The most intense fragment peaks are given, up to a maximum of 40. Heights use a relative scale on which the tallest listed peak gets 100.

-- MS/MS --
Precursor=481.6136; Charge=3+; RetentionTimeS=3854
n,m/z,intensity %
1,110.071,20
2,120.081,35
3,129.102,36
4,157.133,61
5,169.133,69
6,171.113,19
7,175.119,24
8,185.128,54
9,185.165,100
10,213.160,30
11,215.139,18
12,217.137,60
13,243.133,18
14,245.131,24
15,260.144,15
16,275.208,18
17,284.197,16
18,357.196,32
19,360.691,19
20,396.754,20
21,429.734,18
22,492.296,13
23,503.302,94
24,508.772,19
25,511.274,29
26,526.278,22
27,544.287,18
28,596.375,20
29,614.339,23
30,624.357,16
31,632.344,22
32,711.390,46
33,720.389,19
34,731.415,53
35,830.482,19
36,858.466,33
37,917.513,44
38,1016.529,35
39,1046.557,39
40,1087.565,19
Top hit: LVALESVVEPMKK - 99%
Chemical formula: C65H115N15O19S; Calculated mass: 1441.8214 Da; Error: -1.7 ppm; Share of listed intensity explained: 41%; Bonds covered: 9 of 12; From protein: DnaK family protein (TGME49_226830, S8F106); Position in protein: 769-781; Protein's organism: Toxoplasma gondii; Observed mass: 1441.819 Da
Explained peaks:
- 129.102: y1-H2O+
- 185.165: a2+
- 213.160: b2+
- 275.208: y2+
- 284.197: b3+
- 357.196: PMK internal
- 503.302: y4+
- 614.339: y5-H2O+
- 632.344: y5+
- 731.415: y6+
- 830.482: y7+
- 917.513: y8+
- 1046.557: y9+
Likely interfering peptide: LMLAGTFSLHQAR, 3+, precursor 482.26. Ions: y1+ 175.119, b2+ 245.131, y4+ 511.274, y5+ 624.357, y6+ 711.390, y9+ 1016.529, y10+ 1087.565

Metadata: The biological source of the sample is Toxoplasma gondii ME49. Sample details: strain: ME49; extract: in-gel tryptic digest. Proteolysis: trypsin. MS used: Orbitrap Eclipse.